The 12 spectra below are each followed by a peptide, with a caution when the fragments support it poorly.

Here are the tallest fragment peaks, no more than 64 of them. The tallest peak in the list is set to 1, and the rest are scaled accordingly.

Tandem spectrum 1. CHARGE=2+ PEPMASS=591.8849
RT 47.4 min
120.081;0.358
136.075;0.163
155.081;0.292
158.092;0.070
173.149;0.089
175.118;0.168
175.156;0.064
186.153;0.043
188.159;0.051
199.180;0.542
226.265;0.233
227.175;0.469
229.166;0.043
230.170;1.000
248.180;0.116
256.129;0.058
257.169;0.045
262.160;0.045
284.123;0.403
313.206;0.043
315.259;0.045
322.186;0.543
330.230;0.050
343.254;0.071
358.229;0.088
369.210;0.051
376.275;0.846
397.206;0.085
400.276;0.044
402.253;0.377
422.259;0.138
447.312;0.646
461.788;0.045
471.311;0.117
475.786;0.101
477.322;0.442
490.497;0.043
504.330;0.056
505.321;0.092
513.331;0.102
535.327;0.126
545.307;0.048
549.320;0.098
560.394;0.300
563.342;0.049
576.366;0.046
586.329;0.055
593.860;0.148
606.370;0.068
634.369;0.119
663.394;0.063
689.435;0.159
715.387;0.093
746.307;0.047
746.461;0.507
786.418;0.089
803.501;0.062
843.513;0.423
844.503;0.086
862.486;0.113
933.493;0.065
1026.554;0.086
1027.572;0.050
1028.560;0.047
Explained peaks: -
Peptide matches: unassigned

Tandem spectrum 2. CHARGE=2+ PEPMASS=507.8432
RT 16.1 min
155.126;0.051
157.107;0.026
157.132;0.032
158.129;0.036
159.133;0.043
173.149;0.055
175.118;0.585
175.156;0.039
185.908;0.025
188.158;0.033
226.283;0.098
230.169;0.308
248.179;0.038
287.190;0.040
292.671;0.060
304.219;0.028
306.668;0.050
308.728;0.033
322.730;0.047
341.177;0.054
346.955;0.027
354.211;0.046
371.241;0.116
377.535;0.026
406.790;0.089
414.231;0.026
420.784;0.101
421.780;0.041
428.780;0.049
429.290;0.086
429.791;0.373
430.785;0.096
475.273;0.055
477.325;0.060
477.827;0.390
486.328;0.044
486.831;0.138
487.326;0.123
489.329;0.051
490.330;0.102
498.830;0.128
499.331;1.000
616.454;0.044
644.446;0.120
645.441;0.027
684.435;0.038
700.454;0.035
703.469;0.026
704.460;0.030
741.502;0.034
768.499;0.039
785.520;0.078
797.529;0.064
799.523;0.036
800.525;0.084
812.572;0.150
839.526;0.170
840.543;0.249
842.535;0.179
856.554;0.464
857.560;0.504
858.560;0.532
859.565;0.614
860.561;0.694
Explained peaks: -
Peptide matches: not identified

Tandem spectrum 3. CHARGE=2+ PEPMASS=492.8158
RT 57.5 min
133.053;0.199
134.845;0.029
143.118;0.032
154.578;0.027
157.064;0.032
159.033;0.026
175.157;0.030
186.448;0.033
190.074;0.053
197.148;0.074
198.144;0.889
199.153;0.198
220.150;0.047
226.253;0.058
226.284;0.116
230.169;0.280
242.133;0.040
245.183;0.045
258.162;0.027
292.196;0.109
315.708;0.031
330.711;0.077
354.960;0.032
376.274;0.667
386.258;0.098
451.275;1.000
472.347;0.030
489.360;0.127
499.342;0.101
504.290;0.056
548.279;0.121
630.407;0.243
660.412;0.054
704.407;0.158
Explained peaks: -
Peptide matches: none found

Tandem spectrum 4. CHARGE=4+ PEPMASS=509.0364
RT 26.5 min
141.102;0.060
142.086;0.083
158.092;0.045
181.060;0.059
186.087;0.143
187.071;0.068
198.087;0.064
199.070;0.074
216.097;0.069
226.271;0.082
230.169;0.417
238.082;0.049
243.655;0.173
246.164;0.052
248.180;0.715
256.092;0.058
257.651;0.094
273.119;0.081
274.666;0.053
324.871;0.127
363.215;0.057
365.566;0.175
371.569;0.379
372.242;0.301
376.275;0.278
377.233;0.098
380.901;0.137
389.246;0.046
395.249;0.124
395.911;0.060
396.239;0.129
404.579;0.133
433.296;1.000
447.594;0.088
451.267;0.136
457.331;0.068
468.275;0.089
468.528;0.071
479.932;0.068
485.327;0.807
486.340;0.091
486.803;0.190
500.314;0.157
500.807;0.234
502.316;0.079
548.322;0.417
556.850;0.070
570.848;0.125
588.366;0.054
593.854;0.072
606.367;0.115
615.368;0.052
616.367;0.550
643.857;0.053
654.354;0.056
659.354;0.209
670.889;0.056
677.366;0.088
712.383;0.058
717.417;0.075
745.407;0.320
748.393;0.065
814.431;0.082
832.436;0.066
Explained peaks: -
Peptide matches: unknown

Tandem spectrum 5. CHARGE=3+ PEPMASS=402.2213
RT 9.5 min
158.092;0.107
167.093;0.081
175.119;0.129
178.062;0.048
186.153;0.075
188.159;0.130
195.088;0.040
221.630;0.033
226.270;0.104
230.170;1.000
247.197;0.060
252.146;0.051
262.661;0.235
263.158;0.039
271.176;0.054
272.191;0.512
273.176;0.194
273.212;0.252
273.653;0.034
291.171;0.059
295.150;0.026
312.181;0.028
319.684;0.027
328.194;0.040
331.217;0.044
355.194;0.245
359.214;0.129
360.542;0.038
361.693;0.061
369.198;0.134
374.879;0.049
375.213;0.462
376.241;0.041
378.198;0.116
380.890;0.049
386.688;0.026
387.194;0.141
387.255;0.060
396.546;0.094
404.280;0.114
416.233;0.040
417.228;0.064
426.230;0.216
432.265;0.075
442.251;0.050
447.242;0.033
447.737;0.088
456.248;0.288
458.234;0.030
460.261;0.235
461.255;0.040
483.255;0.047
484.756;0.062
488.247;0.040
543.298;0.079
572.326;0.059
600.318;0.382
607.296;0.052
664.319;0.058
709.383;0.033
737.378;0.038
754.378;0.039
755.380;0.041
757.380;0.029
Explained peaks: -
Peptide matches: no reliable match

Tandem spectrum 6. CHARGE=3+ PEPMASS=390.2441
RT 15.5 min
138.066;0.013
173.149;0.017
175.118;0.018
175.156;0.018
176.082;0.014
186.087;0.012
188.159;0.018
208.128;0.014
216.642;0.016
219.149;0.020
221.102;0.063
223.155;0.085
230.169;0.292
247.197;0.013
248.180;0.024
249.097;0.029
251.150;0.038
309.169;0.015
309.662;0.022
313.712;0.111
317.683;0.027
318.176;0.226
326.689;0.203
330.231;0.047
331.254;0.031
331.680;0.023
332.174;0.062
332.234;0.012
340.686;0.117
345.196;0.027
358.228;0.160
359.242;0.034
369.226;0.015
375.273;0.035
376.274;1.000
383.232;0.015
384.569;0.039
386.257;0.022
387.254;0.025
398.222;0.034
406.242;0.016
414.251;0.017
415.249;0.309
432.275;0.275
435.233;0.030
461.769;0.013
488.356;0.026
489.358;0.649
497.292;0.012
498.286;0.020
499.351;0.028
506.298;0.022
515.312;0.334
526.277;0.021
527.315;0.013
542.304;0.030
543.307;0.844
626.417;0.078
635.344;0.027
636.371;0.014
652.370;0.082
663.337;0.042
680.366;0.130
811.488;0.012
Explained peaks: -
Peptide matches: no confident match

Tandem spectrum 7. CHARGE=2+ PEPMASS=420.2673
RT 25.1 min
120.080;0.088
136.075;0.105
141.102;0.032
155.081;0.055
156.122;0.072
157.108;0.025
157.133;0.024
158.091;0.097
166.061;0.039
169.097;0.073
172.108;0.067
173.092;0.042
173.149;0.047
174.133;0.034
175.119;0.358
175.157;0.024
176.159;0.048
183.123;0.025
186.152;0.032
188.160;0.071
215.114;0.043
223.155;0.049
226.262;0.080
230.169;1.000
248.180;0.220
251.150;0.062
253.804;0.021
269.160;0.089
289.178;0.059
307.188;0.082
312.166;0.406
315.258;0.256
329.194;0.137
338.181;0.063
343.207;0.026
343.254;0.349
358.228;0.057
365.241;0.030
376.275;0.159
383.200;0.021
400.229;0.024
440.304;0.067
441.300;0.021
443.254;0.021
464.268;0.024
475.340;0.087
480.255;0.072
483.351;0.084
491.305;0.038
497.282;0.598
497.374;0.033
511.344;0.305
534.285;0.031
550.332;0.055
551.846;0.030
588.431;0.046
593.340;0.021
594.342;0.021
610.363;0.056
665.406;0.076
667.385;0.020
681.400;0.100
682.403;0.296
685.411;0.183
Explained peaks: -
Peptide matches: no reliable match

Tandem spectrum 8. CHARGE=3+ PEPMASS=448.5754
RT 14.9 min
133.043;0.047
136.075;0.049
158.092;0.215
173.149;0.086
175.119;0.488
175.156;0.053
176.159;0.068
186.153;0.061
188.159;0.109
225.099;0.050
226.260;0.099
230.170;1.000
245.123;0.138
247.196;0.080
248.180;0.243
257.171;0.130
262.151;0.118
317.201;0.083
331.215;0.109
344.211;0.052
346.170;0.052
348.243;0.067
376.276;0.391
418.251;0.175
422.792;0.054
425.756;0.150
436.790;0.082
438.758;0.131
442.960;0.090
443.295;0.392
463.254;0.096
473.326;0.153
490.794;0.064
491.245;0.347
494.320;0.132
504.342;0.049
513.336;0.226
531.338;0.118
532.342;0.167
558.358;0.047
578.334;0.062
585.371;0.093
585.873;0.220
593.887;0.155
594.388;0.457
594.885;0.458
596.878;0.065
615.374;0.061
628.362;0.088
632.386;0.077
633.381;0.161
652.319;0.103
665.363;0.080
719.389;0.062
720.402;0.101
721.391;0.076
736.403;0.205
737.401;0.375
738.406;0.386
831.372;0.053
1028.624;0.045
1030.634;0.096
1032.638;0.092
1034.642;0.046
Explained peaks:
Imm-C(cam) 133.043
cleaved tag 230.170
y2++ 257.171
b1+ 331.215
y1+ 376.276
a2+ 463.254
b2+ 491.245
y2+ 513.336
y3+ 628.362
y4-H2O+ 738.406
b5+ 831.372
Peptide matches:
#1 (+229.16)-TC(+57.02)PQDHK(+229.16) (55%)

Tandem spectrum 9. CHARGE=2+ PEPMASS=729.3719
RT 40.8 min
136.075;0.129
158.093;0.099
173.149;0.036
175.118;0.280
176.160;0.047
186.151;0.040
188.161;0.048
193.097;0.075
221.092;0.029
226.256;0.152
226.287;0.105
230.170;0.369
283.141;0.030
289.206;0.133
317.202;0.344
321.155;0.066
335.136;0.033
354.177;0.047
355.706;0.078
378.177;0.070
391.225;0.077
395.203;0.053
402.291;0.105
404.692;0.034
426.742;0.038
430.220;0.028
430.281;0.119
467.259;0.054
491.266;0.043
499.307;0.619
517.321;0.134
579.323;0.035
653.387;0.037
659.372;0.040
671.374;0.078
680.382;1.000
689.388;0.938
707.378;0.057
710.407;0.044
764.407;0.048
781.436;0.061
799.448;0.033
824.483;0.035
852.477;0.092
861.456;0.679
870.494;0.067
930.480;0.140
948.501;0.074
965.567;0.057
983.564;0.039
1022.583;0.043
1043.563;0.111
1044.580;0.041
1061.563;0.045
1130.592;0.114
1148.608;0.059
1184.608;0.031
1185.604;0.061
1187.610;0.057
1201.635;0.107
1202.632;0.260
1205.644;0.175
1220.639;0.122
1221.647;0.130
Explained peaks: -
Peptide matches: unknown

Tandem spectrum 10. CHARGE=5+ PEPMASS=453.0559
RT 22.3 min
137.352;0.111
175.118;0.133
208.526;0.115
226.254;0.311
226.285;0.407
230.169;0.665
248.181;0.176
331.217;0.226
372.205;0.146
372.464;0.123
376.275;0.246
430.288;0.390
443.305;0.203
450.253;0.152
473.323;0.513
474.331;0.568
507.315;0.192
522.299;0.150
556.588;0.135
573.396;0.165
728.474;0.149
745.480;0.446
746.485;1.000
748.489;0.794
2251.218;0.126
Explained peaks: -
Peptide matches: unknown

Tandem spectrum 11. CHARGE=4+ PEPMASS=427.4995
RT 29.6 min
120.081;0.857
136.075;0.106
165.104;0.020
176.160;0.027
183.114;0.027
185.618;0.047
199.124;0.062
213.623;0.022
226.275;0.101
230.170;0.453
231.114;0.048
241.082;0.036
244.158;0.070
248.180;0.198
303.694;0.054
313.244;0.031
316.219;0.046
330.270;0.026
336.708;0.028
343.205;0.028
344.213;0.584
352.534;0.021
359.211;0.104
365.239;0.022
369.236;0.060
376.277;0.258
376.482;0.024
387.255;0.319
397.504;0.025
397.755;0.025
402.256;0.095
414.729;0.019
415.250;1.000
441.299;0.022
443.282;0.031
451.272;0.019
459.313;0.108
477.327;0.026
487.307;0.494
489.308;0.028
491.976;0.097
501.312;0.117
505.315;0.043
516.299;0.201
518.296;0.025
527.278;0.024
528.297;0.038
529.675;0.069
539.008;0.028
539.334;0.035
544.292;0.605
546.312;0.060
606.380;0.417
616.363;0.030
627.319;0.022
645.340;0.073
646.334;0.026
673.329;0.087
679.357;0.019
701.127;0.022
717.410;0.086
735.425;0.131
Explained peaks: -
Peptide matches: unidentified

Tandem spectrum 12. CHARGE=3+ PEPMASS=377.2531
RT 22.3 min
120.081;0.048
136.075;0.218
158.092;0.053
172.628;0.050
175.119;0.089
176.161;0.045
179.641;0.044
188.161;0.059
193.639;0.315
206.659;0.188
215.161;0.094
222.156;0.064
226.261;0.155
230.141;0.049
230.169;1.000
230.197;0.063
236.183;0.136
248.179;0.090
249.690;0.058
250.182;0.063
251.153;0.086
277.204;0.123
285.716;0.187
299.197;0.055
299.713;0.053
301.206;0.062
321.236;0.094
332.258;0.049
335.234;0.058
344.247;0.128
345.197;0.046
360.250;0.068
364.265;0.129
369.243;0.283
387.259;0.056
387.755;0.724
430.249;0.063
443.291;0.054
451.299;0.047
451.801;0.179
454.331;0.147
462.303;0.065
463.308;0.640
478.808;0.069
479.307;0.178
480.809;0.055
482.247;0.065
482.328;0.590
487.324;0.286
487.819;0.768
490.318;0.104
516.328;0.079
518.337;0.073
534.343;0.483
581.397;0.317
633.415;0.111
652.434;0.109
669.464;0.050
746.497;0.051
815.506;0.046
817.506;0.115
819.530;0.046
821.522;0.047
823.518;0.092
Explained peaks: -
Peptide matches: unidentified

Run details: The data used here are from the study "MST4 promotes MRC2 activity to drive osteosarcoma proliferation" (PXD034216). The sample originates from Homo sapiens. Sample conditions: strain: SaOS-2; material: osteosarcoma cells; tmt mix: MST4 overexpression and empty vector control, three replicates each. The peptides result from digestion with trypsin. The measurements used Orbitrap Fusion as the mass spectrometer and HCD for fragmentation.